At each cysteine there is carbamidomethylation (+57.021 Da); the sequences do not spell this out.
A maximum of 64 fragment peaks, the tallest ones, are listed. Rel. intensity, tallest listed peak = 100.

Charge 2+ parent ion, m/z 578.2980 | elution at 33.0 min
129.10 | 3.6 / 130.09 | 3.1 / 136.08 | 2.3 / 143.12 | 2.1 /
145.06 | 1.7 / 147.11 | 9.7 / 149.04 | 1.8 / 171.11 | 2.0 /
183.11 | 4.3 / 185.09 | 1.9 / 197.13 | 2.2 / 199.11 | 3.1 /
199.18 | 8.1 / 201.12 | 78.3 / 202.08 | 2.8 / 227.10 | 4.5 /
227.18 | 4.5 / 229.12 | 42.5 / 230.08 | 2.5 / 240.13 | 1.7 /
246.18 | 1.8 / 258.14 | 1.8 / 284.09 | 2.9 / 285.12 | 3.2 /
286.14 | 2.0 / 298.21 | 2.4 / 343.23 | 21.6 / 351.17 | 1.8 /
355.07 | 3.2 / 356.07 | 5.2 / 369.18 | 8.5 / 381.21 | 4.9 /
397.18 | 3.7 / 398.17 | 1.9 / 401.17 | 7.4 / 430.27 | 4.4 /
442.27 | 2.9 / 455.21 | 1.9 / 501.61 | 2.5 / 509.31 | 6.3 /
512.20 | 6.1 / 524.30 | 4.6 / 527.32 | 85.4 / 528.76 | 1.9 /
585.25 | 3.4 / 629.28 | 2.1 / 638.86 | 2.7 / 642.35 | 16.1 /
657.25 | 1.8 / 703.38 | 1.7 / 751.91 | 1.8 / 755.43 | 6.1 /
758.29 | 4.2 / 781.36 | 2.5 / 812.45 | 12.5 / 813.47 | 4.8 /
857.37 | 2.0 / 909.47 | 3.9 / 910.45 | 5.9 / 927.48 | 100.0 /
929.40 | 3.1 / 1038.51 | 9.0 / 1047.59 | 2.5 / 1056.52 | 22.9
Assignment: VEN[+0.9840]GLDPSPVK (near certain, 99%)
PTMs: deamidation on N3
Theoretical neutral mass: 1154.5819 Da
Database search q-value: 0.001
Protein match: DNA, SC111 (AO090701000579, Q2U842)
Residues: 208-218
Taxon: Aspergillus oryzae
Measured neutral mass: 1154.581 Da
Explained peaks:
129.10 | 3.6 y1-H2O / 130.09 | 3.1 y1-NH3 / 136.08 | 2.3 none / 143.12 | 2.1 internal GL-CO /
145.06 | 1.7 none / 147.11 | 9.7 y1 / 149.04 | 1.8 none / 171.11 | 2.0 internal GL /
183.11 | 4.3 none / 185.09 | 1.9 internal PS / 197.13 | 2.2 internal PV / 199.11 | 3.1 none /
199.18 | 8.1 none / 201.12 | 78.3 a2 / 202.08 | 2.8 none / 227.10 | 4.5 none /
227.18 | 4.5 none / 229.12 | 42.5 b2 / 230.08 | 2.5 none / 240.13 | 1.7 none /
246.18 | 1.8 y2 / 258.14 | 1.8 none / 284.09 | 2.9 none / 285.12 | 3.2 none /
286.14 | 2.0 internal N[+0.9840]GL / 298.21 | 2.4 none / 343.23 | 21.6 y3 / 351.17 | 1.8 none /
355.07 | 3.2 none / 356.07 | 5.2 none / 369.18 | 8.5 none / 381.21 | 4.9 internal PSPV /
397.18 | 3.7 internal DPSP / 398.17 | 1.9 none / 401.17 | 7.4 b4 / 430.27 | 4.4 y4 /
442.27 | 2.9 none / 455.21 | 1.9 none / 501.61 | 2.5 none / 509.31 | 6.3 y5-H2O /
512.20 | 6.1 none / 524.30 | 4.6 none / 527.32 | 85.4 y5 / 528.76 | 1.9 y10++ /
585.25 | 3.4 none / 629.28 | 2.1 b6 / 638.86 | 2.7 none / 642.35 | 16.1 y6 /
657.25 | 1.8 none / 703.38 | 1.7 none / 751.91 | 1.8 none / 755.43 | 6.1 y7 /
758.29 | 4.2 none / 781.36 | 2.5 none / 812.45 | 12.5 y8 / 813.47 | 4.8 none /
857.37 | 2.0 none / 909.47 | 3.9 y9-H2O / 910.45 | 5.9 y9-NH3 / 927.48 | 100.0 y9 /
929.40 | 3.1 none / 1038.51 | 9.0 y10-H2O / 1047.59 | 2.5 none / 1056.52 | 22.9 y10

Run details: Organisms in this study: Lathyrus oleraceus and Aspergillus oryzae RIB40. Sample details: material: aqueous extract of colonized pea; time: 7 days; medium: whole yellow pea (solid-state fermentation). The sample was digested using trypsin. MS used: Orbitrap Exploris 480.